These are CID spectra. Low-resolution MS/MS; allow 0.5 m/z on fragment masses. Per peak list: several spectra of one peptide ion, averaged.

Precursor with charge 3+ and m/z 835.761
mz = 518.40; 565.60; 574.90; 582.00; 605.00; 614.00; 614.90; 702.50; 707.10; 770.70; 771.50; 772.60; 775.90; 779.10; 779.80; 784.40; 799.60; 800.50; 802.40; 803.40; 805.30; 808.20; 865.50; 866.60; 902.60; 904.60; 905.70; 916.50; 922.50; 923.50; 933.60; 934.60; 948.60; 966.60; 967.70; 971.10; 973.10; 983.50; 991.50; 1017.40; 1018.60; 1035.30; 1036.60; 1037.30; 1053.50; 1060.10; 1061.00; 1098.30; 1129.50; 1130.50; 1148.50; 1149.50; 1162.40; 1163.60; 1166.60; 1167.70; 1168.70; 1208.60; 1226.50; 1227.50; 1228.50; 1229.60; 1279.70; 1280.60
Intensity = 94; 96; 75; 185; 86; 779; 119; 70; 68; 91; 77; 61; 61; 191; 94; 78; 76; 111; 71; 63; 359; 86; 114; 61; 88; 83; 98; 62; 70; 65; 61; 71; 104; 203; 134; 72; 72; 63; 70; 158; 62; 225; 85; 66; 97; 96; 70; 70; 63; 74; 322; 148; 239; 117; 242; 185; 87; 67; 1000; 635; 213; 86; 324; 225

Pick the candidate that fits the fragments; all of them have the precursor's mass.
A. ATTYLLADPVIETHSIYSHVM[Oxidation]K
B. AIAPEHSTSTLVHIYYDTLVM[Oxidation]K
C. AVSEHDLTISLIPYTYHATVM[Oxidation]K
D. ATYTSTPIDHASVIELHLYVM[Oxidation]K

Answer: C
The counts of b and y ions that match are 2 for A, 0 for B, 16 for C and 3 for D.

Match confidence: 99%
Annotated peaks: [(1226.50, "y10+"), (614.00, "y10++"), (1227.50, "y10+ M+1"), (1279.70, "b12+"), (1166.60, "b11+"), (1280.60, "b12+ M+1"), (966.60, "y8+ or b9+"), (1167.70, "b11+ M+1"), (865.50, "y7+"), (948.60, "b9-H2O+ or y8-H2O+"), (1053.50, "b10+"), (565.60, "y9++ or y5+"), (1060.10, "y18++"), (770.70, "y13++ or b14++"), (902.60, "b16++"), (971.10, "b17++"), (702.50, "y6+"), (991.50, "y17++"), (1129.50, "y9+"), (866.60, "y7+ M+1")]